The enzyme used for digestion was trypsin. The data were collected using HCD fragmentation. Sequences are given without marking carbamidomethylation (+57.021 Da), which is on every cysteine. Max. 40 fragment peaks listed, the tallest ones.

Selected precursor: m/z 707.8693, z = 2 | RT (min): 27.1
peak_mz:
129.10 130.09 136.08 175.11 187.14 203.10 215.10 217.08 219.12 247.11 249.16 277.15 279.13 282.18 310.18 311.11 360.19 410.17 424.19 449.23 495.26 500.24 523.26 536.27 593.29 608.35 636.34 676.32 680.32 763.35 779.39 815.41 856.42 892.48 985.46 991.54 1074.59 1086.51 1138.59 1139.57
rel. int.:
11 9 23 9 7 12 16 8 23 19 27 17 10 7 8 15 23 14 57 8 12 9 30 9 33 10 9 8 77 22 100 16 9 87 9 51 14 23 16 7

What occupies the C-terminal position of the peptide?
That is lysine (K).

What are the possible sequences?
LYM[+15.9949]VIVSGSGGTSK (confidence 0.99)

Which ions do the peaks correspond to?
| m/z | ion |
|---|---|
| 449.23 | y5 |
| 536.27 | y6 |
| 593.29 | y7 |
| 680.32 | y8 |
| 779.39 | y9 |
| 892.48 | y10 |
| 991.54 | y11 |
| 1138.59 | y12 |
| 277.15 | b2 |
| 424.19 | b3 |
| 523.26 | b4 |
| 636.34 | b5 |
| 129.10 | y1-H2O |
| 130.09 | y1-NH3 |
| 360.19 | b3-CH4SO |
| 249.16 | a2 |
| 495.26 | a4 |
| 608.35 | a5 |
| 219.12 | int(M[+15.9949]V-CO) |
| 247.11 | int(M[+15.9949]V) |
| 311.11 | int(YM[+15.9949]) |
| 410.17 | int(YM[+15.9949]V) |
| 136.08 | immonium Y |

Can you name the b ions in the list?
b2, b3, b4 and b5.

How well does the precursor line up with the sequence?
Theoretical m/z 707.8660; mass error +4.7 ppm.

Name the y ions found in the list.
y5, y6, y7, y8, y9, y10, y11 and y12.

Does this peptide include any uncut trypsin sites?
None.